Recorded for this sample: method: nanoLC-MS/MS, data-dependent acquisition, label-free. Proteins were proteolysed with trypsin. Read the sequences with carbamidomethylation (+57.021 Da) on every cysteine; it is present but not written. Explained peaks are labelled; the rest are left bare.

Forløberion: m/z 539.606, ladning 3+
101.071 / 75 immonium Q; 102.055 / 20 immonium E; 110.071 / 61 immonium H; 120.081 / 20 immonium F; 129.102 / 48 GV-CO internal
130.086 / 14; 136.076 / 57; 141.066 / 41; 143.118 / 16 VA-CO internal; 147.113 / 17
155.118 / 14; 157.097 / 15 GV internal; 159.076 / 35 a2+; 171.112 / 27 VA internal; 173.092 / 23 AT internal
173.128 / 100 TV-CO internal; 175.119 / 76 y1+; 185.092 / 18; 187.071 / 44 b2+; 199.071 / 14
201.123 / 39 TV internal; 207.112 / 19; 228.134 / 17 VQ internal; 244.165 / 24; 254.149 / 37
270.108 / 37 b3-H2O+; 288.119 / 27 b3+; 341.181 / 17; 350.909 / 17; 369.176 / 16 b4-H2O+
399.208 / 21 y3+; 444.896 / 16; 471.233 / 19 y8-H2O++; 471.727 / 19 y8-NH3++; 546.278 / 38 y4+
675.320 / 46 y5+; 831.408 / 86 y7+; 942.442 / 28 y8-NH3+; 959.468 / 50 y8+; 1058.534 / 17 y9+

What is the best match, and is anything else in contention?
- ADTVATVQGVEFSHR: high, 99%

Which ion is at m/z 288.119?
The ion at m/z 288.119 is b3+, corresponding to the first 3 residues (ADT), charge 1+.

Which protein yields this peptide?
Apolipoprotein B-100 (Apob, Q7TMA5), residues 1822 to 1836.

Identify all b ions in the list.
b2 and b3.

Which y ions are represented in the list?
y1, y3, y4, y5, y7, y8 and y9.